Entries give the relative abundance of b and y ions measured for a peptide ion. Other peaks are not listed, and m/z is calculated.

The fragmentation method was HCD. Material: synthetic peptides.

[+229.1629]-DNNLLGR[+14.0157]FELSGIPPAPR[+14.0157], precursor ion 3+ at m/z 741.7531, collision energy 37
189.13	380	y1
227.64	30	y4^2
276.17	230	y5^2
286.19	130	y2
345.20	230	b1
357.22	20	y3
454.28	180	y4
459.24	70	b2
513.80	120	b7^2
551.33	889	y5
573.28	240	b3
587.33	30	b8^2
651.85	270	b9^2
664.41	50	y6
684.39	20	y12^2
686.37	280	b4
708.40	70	b10^2
712.90	60	y13^2
721.44	200	y7
751.91	120	b11^2
769.45	60	y14^2
780.42	999	b12^2
799.45	230	b5
808.47	270	y8
825.99	40	y15^2
836.96	749	b13^2
856.47	130	b6
883.01	30	y16^2
885.49	90	b14^2
921.55	170	y9
934.02	20	b15^2
940.03	260	y17^2
969.54	100	b16^2
1018.06	20	b17^2
1050.59	70	y10
1197.66	110	y11
1559.84	30	b12
1672.92	50	b13

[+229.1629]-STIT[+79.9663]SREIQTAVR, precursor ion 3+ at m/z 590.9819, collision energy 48
175.12	999	y1
274.19	90	y2
317.20	290	b1
345.22	90	y3
418.25	460	b2
446.27	190	y4
530.30	40	y9^2
531.33	100	b3
574.33	230	y5
687.41	200	y6
816.46	110	y7

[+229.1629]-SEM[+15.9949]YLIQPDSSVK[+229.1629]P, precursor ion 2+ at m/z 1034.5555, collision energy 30
317.20	69	b1
446.24	138	b2
473.33	379	y2
572.40	69	y3
593.28	103	b3
659.43	69	y4
746.46	448	y5
756.34	103	b4
861.49	34	y6
869.43	241	b5
958.54	861	y7
977.02	999	b13^2
982.51	310	b6
1086.60	276	y8
1110.57	413	b7
1199.68	207	y9
1312.77	103	y10
1322.65	103	b9

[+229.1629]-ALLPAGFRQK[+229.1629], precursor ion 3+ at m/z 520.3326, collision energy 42
301.21	460	b1
330.72	20	y3^2
376.28	290	y1
404.26	20	y4^2
414.29	849	b2
432.77	30	y5^2
468.28	20	y6^2
504.33	290	y2
516.81	350	y7^2
527.38	999	b3
573.35	170	y8^2
592.36	20	b9^2
624.43	20	b4
629.90	110	y9^2
695.47	100	b5
752.49	160	b6
864.53	20	y5
899.56	40	b7
935.56	30	y6
1032.62	410	y7
1145.70	50	y8
1258.78	10	y9

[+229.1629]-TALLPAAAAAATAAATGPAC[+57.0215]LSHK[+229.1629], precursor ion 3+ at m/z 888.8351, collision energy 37
331.22	50	b1
376.28	450	y1
402.26	117	b2
437.24	100	y5^2
513.33	416	y2
515.34	316	b3
521.29	250	y7^2
549.80	216	y8^2
600.37	383	y3
628.42	999	b4
635.84	67	y10^2
671.36	67	y11^2
713.45	166	y4
796.51	166	b6
867.55	266	b7
873.48	166	y5
938.59	266	b8
944.52	67	y6
1009.62	150	b9
1041.57	333	y7
1080.66	183	b10
1098.59	433	y8
1151.70	67	b11
1199.64	216	y9
1252.75	67	b12
1270.68	266	y10
1341.71	216	y11
1394.82	83	b14
1412.75	100	y12

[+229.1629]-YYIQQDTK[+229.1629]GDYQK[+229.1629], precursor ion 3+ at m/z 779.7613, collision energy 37
376.28	500	y1
393.23	909	b1
504.33	170	y2
556.30	679	b2
598.86	100	y6^2
649.38	999	y7^2
667.40	659	y3
669.38	360	b3
706.89	90	y8^2
749.92	100	b8^2
770.92	120	y9^2
778.43	50	b9^2
782.42	80	y4
797.44	190	b4
834.95	160	y10^2
835.94	350	b10^2
839.45	230	y5
891.49	140	y11^2
917.47	30	b11^2
925.50	70	b5
973.03	190	y12^2
981.50	70	b12^2
1040.53	300	b6
1196.70	10	y6

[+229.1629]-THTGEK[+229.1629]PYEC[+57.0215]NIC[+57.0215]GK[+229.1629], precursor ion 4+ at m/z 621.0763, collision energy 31
217.15	10	y2^2
234.64	50	b2^2
285.17	60	b3^2
297.17	70	y3^2
313.68	60	b4^2
331.22	120	b1
371.55	230	b6^3
376.28	210	y1
378.20	90	b5^2
403.90	90	b7^3
433.30	799	y2
458.26	60	b8^3
468.28	170	b2
501.27	120	b9^3
554.62	40	b10^3
556.83	999	b6^2
569.32	40	b3
576.31	30	y10^3
592.63	10	b11^3
593.33	949	y3
605.35	30	b7^2
626.35	20	b4

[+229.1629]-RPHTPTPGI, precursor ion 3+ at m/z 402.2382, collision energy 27
132.10	100	y1
189.12	10	y2
286.18	270	y3
361.22	40	b4^2
409.75	20	b5^2
460.27	999	b6^2
508.80	10	b7^2
537.31	929	b8^2

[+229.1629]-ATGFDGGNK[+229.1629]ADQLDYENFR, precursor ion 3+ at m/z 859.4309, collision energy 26
175.12	330	y1
301.21	300	b1
322.19	100	y2
402.26	130	b2
436.23	250	y3
459.28	100	b3
565.27	80	y4
606.34	80	b4
653.86	170	b9^2
689.38	140	b10^2
721.37	649	b5
728.34	999	y5
746.89	729	b11^2
778.39	50	b6
810.92	190	b12^2
814.42	60	y11^2
835.41	50	b7
843.36	110	y6
867.46	80	b13^2
871.44	40	y12^2
899.95	30	y13^2
924.98	639	b14^2
928.46	539	y14^2
949.46	80	b8
956.45	80	y7
985.97	30	y15^2
1006.51	70	b15^2
1059.51	30	y16^2
1071.03	130	b16^2
1084.51	549	y8
1088.02	60	y17^2
1128.05	70	b17^2
1138.54	120	y18^2
1199.53	120	y9
1201.59	200	b18^2
1270.57	130	y10
1855.91	20	y14

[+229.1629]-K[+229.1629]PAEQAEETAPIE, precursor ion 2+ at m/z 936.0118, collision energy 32
261.14	120	y2
358.20	779	y3
429.23	160	y4
542.33	140	b6^2
587.43	380	b1
606.85	320	b7^2
671.37	699	b8^2
721.90	999	b9^2
757.42	839	b10^2
805.94	110	b11^2
884.56	50	b4
1012.62	50	b5
1083.66	80	b6
1212.70	80	b7
1341.74	130	b8
1442.79	180	b9
1513.83	320	b10

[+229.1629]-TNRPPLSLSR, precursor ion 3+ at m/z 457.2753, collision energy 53
175.12	999	y1
262.15	230	y2
301.18	120	b3^2
331.22	879	b1
349.71	160	b4^2
375.24	90	y3
385.23	20	y7^2
398.24	20	b5^2
445.26	559	b2
454.78	30	b6^2
463.28	300	y8^2
498.30	30	b7^2
575.35	140	y5
672.40	210	y6
769.46	90	y7

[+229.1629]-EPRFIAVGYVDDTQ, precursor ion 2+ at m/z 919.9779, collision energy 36
147.08	450	y1
248.12	290	y2
359.21	559	b1
363.15	20	y3
456.27	10	b2
478.18	20	y4
521.82	110	b7^2
550.33	360	b8^2
577.25	20	y5
612.37	50	b3
631.86	529	b9^2
681.39	160	b10^2
738.91	679	b11^2
759.44	30	b4
796.42	999	b12^2
846.94	80	b13^2
872.52	50	b5
943.56	100	b6
1042.62	80	b7
1099.65	150	b8
1262.71	140	b9
1361.78	30	b10
1476.80	70	b11
1480.74	120	y13
1591.83	90	b12

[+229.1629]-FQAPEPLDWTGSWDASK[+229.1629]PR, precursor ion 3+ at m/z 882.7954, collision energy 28
272.17	210	y2
377.24	130	b1
394.25	999	y5^2
451.77	60	y6^2
544.81	70	y7^2
588.32	40	y8^2
616.83	170	y9^2
629.43	30	y3
667.36	130	y10^2
716.46	40	y4
760.40	230	y11^2
787.50	140	y5
802.43	50	b5
817.91	100	y12^2
902.53	160	y6
922.98	400	y14^2
1036.03	320	y16^2
1071.54	210	y17^2
1088.60	100	y7
1127.59	260	b8
1135.57	110	y18^2
1175.64	70	y8
1232.66	270	y9
1236.63	60	b18^2
1313.67	40	b9
1333.71	210	y10
1519.79	60	y11
1634.81	40	y12
1859.88	50	b14

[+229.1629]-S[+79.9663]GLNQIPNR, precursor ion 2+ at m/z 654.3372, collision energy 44
175.12	969	y1
289.16	70	y2
371.20	30	y6^2
386.21	999	y3
397.17	140	b1
454.19	40	b2
499.30	170	y4
567.27	100	b3
627.36	100	y5
681.32	110	b4
741.40	110	y6
809.38	100	b5
854.48	40	y7
911.51	150	y8